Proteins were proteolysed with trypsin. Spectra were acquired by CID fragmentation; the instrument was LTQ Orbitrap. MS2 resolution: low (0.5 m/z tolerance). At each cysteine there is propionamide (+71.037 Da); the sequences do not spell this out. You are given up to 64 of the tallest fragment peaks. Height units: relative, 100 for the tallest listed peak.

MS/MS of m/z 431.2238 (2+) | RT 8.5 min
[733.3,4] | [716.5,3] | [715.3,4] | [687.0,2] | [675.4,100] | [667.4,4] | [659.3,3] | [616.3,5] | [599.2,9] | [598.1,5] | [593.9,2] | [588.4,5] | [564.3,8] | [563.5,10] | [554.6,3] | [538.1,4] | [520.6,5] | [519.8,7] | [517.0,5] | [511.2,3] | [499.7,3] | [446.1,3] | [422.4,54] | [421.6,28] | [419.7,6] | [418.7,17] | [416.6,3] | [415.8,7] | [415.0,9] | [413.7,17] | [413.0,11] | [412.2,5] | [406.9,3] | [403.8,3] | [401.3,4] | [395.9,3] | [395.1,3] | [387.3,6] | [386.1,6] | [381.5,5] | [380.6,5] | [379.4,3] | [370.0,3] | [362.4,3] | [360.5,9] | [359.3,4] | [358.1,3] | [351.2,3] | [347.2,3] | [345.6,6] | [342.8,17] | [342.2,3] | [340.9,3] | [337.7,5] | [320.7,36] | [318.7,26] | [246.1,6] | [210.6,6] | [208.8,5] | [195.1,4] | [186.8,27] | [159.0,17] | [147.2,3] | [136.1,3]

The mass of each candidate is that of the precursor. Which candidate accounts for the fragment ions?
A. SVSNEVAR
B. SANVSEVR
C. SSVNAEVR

A, SVSNEVAR.

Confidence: secure, 98%
Ions assigned:
ion	m/z
y6	675.4
b6	616.3
b6-17	599.2
a2	159.0
p-18^2	422.4